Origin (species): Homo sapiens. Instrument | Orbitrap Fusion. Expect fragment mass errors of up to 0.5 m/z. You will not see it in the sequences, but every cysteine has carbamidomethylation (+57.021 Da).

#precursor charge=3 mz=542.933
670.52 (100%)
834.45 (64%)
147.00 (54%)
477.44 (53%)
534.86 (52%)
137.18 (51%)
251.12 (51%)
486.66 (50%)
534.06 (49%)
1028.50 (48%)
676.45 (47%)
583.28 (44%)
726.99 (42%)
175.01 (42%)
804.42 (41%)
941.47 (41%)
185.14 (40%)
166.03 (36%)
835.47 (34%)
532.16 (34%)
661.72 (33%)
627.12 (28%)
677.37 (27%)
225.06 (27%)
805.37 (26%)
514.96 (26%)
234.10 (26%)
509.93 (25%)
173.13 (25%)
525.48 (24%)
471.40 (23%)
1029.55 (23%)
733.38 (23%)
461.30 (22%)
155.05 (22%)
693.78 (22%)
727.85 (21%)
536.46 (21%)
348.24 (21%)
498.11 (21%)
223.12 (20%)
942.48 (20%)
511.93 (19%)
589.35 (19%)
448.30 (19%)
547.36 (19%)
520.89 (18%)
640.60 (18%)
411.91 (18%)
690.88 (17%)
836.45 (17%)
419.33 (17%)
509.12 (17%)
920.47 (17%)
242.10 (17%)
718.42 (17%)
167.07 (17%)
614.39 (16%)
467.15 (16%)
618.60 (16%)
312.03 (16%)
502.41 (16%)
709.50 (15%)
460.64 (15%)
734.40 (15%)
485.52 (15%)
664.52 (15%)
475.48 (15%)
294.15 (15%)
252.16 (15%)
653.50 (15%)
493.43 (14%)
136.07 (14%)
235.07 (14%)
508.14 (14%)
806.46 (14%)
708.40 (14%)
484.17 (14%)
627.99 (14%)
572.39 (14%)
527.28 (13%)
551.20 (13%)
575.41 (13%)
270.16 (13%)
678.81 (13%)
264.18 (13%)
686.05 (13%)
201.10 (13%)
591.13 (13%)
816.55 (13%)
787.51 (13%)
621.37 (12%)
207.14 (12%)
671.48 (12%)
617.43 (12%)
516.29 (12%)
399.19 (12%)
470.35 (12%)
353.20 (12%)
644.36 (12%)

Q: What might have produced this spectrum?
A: {"SSLSSHSHQSQIYR(+10)": 0.99}

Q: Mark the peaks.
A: 670.52 [y11++], 147.00 [a2], 1028.50 [y8], 676.45 [y5], 583.28 [y9++], 726.99 [y12++], 175.01 [b2], 804.42 [y6], 941.47 [y7], 185.14 [y1], 514.96 [y8++], 471.40 [y7++], 1029.55 [y8 isotope], 461.30 [y3], 348.24 [y2], 942.48 [y7 isotope], 589.35 [y4], 640.60 [b12++], 136.07 [Imm-Y], 270.16 [b3-H2O]